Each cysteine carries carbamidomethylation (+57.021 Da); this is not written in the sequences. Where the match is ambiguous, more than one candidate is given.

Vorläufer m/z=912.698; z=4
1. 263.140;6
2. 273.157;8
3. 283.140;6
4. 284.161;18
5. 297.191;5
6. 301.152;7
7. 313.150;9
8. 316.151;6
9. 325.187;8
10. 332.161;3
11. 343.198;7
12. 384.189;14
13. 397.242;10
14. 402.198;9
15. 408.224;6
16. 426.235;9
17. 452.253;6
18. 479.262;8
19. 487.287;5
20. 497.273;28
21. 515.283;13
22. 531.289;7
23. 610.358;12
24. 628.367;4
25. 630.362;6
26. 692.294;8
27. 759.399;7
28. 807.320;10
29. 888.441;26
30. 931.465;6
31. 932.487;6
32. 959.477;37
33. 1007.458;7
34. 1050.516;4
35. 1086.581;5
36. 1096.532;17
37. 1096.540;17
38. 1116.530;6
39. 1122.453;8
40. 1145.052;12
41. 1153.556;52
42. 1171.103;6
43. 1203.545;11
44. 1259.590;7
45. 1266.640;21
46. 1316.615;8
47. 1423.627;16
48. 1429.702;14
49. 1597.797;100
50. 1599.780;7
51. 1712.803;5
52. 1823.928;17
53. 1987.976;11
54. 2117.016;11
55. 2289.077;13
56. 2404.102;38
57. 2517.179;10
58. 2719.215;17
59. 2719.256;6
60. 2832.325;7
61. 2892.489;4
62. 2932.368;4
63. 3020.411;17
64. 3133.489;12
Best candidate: ATGATLLSTLSDLN[Deamidated]GDEKFDPAYLGHAEEVVQER
How sure: 0.95
Modifications: deamidation on N14; Theoretical neutral mass: 3646.7639 Da; Matched intensity: 71%; Bond coverage: 24 of 33; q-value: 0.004; Protein match: T-complex protein 1 subunit alpha (BJF96_g3606, A0A2J8D5K4); Location: 330-363; Species: Verticillium dahliae; Order not shown by the fragments: A1-A4, S8-T9, K18-F19, P21-A22, V31-R34
Fragment matches:
a4 273.157
b4-H2O 283.140
b4 301.152
int. LSD 316.151
int. PAY 332.161
int. GATL 343.198
b5-H2O 384.189
b5 402.198
a6 487.287
b6-H2O 497.273
b6 515.283
y4 531.289
b7-H2O 610.358
b7 628.367
y5 630.362
y6 759.399
y7 888.441
y8 959.477
y18-NH3++ 1050.516
y9 1096.540
y19++ 1116.530
y20++ 1145.052
y10 1153.556
y11 1266.640
y23++ 1316.615
y12 1429.702
y14 1597.797
b31-H2O++ 1599.780
y15 1712.803
y17 1987.976
y18 2117.016
y20 2289.077
y21 2404.102
y22 2517.179
y24 2719.256
y25 2832.325
y27 3020.411
y28 3133.489

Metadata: The biological source of the sample is Verticillium dahliae JR2. Sample conditions: strain: JR2; material: mycelium; medium: potato dextrose medium; time: 72 h growth; extract: GFP-Trap affinity pull-down. Digest: trypsin. Mass spectrometer: Q Exactive HF. Charge deconvolution was applied to those fragments whose charge was readable.